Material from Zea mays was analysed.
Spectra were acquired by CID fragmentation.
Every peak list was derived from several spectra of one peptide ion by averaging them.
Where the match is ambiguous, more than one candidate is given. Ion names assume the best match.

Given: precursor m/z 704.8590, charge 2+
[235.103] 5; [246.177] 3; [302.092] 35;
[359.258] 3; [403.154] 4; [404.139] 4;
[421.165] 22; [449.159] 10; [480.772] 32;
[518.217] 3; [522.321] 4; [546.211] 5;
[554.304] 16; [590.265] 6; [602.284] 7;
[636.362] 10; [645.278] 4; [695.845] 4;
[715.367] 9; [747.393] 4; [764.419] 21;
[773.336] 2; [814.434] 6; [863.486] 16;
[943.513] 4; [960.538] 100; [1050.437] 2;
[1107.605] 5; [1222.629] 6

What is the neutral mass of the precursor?
Result 1407.703 Da; calc: (m/z − 1.00728) × 2.

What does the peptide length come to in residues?
Its length is 12 residues.

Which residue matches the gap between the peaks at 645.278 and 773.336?
Subtraction gives 128.058, which matches the residue mass of glutamine (Q) (128.059).

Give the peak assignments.
246.177 → y2+ +VK
359.258 → y3+ +I
522.321 → y4+ +Y
636.362 → y5+ +N
764.419 → y6+ +Q
863.486 → y7+ +V
960.538 → y8+ +P
480.772 → y8++
1107.605 → y9+ +F
554.304 → y9++
1222.629 → y10+ +D
302.092 → b3+ +GED
449.159 → b4+ +F
546.211 → b5+ +P
645.278 → b6+ +V
773.336 → b7+ +Q
1050.437 → b9+ +NY
747.393 → y6-NH3+
943.513 → y8-NH3+
421.165 → a4+
518.217 → a5+
695.845 → p-H2O++
602.284 → internal PVQNY
715.367 → internal PVQNYI

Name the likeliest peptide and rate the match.
GEDFPVQNYIVK - 0.99